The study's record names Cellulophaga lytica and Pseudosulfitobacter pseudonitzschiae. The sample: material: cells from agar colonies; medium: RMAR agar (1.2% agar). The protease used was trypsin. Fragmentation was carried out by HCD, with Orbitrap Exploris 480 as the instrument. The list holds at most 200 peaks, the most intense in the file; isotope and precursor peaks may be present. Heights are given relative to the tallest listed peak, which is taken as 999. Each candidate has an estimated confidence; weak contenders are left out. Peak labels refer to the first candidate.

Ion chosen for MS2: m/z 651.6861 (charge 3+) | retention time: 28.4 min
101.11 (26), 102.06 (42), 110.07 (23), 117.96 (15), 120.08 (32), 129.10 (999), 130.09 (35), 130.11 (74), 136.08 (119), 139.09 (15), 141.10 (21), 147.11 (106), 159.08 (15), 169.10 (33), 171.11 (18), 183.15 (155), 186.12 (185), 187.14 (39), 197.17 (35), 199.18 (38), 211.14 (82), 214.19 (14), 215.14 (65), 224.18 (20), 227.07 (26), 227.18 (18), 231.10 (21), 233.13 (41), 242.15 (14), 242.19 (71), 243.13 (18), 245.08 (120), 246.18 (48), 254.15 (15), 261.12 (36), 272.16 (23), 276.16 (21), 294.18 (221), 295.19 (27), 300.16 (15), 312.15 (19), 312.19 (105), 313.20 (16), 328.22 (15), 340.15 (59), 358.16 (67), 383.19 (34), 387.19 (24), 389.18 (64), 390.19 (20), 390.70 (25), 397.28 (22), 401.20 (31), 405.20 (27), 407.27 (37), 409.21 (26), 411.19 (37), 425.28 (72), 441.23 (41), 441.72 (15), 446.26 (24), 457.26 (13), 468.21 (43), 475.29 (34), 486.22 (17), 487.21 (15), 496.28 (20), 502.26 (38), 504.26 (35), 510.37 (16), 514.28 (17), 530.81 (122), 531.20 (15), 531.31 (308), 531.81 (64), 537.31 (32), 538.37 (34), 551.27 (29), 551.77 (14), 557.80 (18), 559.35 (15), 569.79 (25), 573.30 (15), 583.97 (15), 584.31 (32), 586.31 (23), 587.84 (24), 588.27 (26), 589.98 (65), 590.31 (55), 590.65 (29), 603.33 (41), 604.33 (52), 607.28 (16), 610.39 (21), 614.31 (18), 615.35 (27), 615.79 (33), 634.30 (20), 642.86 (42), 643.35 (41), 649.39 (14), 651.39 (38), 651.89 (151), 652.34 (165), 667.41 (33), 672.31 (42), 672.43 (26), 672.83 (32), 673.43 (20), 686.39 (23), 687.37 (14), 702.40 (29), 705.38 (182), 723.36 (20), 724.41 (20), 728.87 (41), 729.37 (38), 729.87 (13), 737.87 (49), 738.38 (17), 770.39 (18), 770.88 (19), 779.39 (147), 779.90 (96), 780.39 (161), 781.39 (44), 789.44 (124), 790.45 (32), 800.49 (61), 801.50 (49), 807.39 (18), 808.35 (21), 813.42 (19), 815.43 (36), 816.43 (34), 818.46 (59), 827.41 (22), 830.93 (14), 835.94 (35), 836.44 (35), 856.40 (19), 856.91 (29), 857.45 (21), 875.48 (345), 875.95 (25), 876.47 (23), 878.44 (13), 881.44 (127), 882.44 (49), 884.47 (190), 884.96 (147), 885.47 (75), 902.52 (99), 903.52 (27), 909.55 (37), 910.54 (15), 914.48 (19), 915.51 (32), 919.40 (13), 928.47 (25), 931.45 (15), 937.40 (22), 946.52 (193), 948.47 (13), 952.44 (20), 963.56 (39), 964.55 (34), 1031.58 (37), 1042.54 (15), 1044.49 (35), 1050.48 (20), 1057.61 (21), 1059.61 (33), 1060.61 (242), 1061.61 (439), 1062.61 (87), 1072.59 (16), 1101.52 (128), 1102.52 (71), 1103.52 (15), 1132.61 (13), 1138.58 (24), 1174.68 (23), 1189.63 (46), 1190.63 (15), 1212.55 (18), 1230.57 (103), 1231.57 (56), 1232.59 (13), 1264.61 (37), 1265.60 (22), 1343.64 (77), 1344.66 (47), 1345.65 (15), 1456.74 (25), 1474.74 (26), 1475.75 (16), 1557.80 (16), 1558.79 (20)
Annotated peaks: {"147.11": "y_1", "294.18": "y_2", "409.21": "y_3", "537.31": "y_4", "780.39": "y_7", "390.70": "y_7++", "881.44": "y_8", "441.23": "y_8++", "1101.52": "y_10", "551.27": "y_10++", "1230.57": "y_11", "615.79": "y_11++", "1343.64": "y_12", "1456.74": "y_13", "728.87": "y_13++", "779.39": "y_14++", "835.94": "y_15++", "884.47": "y_16++", "589.98": "y_16+++", "186.12": "b_2", "610.39": "b_6", "909.55": "b_9", "129.10": "y_1-H2O", "130.09": "y_1-NH3", "1212.55": "y_11-H2O", "770.39": "y_14-H2O++", "770.88": "y_14-NH3++", "875.95": "y_16-NH3++", "169.10": "b_2-NH3", "300.16": "int LEG", "312.19": "int PIT", "328.22": "int ITI", "425.28": "int PITI", "457.26": "int TILE", "101.11": "imm. K", "102.06": "imm. E", "120.08": "imm. F", "136.08": "imm. Y", "130.11": "y_1-H2O M+1", "295.19": "y_2 M+1", "313.20": "int PIT M+1", "551.77": "y_10++ M+1", "590.31": "y_16+++ M+1", "590.65": "y_16+++ M+2", "729.37": "y_13++ M+1", "729.87": "y_13++ M+2", "779.90": "y_14++ M+1", "781.39": "y_7 M+1", "836.44": "y_15++ M+1", "882.44": "y_8 M+1", "884.96": "y_16++ M+1", "885.47": "y_16++ M+2", "1102.52": "y_10 M+1", "1103.52": "y_10 M+2", "1231.57": "y_11 M+1"}
Likeliest peptide: GKPITILEGYTGADKDFK
Est. probability: 99%
Molecular formula: C89H141N21O28 | Calculated mass: 1952.0255 Da | Precursor mass error: +5.6 ppm | Matched intensity: 40% | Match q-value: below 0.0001 | Protein: Translation initiation factor SUI1 (Celly_2924, F0RC77) | Residues the ladder does not order: G1-K2, G12-D14
Probably co-isolated: LGTELSVVVEEK (2+), giving b_2 171.11, b_3 272.16, b_4 401.20, y_3 405.20, y_4 504.26, y_5 603.33, y_6 702.40, y_7 789.44, y_8 902.52, y_10 1132.61, y_11 1189.63